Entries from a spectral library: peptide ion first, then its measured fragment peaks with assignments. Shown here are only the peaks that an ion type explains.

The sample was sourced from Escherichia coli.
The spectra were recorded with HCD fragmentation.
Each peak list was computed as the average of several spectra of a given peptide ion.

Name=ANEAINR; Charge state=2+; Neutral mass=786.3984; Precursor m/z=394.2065
mz	abundance [%]	Ion
102.055	8	E immonium
112.087	5	R-NH3 immonium
158.092	14	a2
169.061	42	b2-NH3
175.119	42	y1
186.087	45	b2
201.086	5	int(EA)
216.098	4	int(NE-CO)
244.092	12	int(NE)
272.134	24	y2-NH3
289.161	48	y2
298.103	34	b3-NH3
315.129	14	b3
369.141	8	b4-NH3
402.245	100	y3
473.282	84	y4
584.314	15	y5-H2O
602.324	84	y5
699.341	9	y6-NH3
716.369	8	y6
$$$$
Match confidence: 99%

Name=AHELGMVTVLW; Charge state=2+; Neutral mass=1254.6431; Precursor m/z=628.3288
mz	abundance [%]	Ion
102.055	5	E immonium
104.053	12	M immonium
110.072	15	H immonium
143.118	13	int(LG-CO)
159.092	31	W immonium
171.113	16	int(LG)
185.165	13	int(VL-CO)
205.098	100	y1
209.104	18	b2
213.160	8	int(VL)
231.113	8	int(MV)
267.109	4	int(HE)
318.182	57	y2
338.146	29	b3
411.203	30	b8-H2O++
420.208	14	b8++
451.231	15	b4
460.737	4	b9-H2O++
508.252	17	b5
611.298	6	a6
639.292	55	b6
710.366	9	a7
738.361	43	b7
821.398	96	b8-H2O
839.409	42	b8
910.483	5	a9
920.467	38	b9-H2O
938.478	25	b9
1051.561	9	b10
$$$$
Match confidence: 99%

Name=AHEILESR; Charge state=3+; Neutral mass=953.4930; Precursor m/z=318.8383
mz	abundance [%]	Ion
102.055	17	E immonium
110.071	43	H immonium
112.087	6	R-NH3 immonium
158.092	18	y1-NH3
175.119	52	y1
187.095	6	y3-H2O++
209.103	53	b2
226.118	5	b4++
245.124	7	y2-NH3
262.151	55	y2
338.145	100	b3
373.182	35	y3-H2O
391.193	67	y3
423.234	11	a4
433.217	4	b4-H2O
451.229	38	b4
504.278	13	y4
$$$$
Match confidence: 99%